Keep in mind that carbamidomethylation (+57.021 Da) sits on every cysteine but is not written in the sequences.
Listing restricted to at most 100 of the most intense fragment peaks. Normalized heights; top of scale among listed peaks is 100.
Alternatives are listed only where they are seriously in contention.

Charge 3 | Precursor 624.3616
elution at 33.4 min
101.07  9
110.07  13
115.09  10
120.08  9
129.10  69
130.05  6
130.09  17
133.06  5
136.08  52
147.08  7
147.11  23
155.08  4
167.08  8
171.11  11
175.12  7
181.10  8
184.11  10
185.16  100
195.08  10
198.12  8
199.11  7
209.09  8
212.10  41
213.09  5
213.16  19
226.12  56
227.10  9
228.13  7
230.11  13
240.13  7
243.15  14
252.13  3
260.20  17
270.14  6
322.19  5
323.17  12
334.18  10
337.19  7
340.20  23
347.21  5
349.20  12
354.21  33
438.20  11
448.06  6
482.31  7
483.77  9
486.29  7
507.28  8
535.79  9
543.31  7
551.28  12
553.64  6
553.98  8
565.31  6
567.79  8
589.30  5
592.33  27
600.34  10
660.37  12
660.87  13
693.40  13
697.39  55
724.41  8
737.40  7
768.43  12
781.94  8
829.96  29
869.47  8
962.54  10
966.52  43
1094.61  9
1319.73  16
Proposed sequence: VLPNKPQKPTAPGGPELK [firm, 99%]
PTMs: none | Calculated mass: 1870.0676 Da | Explained intensity: 74% | Neutral mass: 1870.063 Da
Annotated peaks: 185.16 is a2, 129.10 is y1-H2O, 226.12 is internal PQ, 697.39 is y7, 966.52 is y10, 212.10 is internal PN, 354.21 is internal KPQ, 829.96 is y16 2+, 147.11 is y1, 340.20 is internal PNK, 213.16 is b2, 130.09 is y1-NH3, 260.20 is y2, 1319.73 is y13, 243.15 is internal NK, 693.40 is b14 2+, 660.87 is y13 2+ M+1, 768.43 is y8, 660.37 is y13 2+, 349.20 is y7 2+, 551.28 is internal PGGPEL, 171.11 is internal PT-CO, 438.20 is internal PGGPE, 184.11 is internal PN-CO, 600.34 is y6, 101.07 is immonium Q, 227.10 is internal PE, 1094.61 is y11, 483.77 is y10 2+, 209.09 is internal PE-H2O, 181.10 is internal PT-H2O, 198.12 is internal PQ-CO, 553.98 is y16 3+ M+1, 869.47 is y9, 724.41 is y14 2+, 482.31 is internal KPQK, 199.11 is internal PT, 543.31 is y5, 486.29 is y4, 553.64 is y16 3+, 565.31 is internal PNKPQ, 270.14 is internal PTA, 155.08 is internal PG, 252.13 is internal PTA-H2O

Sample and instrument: Species of origin: Synechococcus elongatus PCC 7942 = FACHB-805. Sample conditions: strain: PCC 7942; material: isolated thylakoid membranes; genotype: wild type; medium: BG11; treatment: growth light (40 µmol photons m-2 s-1); time: 14 days. Proteolysis: trypsin. Mass spectrometer used: Q Exactive.